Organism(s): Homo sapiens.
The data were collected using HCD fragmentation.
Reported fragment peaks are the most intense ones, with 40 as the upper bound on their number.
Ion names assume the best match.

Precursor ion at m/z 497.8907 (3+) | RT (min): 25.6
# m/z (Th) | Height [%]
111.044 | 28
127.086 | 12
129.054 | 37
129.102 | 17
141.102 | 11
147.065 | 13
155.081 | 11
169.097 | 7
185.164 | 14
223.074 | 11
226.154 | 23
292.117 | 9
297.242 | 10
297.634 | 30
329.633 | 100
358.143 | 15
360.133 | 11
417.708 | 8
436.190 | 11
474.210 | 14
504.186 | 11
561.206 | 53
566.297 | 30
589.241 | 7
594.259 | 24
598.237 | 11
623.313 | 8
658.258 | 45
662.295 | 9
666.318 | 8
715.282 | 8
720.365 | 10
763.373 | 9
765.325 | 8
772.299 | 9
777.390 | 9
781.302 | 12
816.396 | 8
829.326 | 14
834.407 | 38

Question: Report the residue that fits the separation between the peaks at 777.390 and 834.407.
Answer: That is a gap of 57.017, so it matches glycine (G) (residue mass 57.021).

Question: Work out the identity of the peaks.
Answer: 223.074: y2; 360.133: y3; 504.186: y5; 561.206: y6; 658.258: y7; 329.633: y7²⁺; 715.282: y8; 358.143: y8²⁺; 772.299: y9; 829.326: y10; 598.237: y14²⁺; 662.295: y15²⁺; 474.210: y16³⁺; 169.097: b2; 566.297: b6; 720.365: b8; 777.390: b9; 834.407: b10; 417.708: b10²⁺; 594.259: y7-CH4SO; 297.634: y7-CH4SO²⁺; 765.325: y10-CH4SO; 589.241: y14-H2O²⁺; 816.396: b10-H2O; 141.102: a2; 127.086: internal GP-CO; 155.081: internal GP; 226.154: internal PK; 436.190: internal PGGSH

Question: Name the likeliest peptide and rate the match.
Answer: {"APKPDGPGGGPGGSHM[Oxidation]G": "firm, 99%"}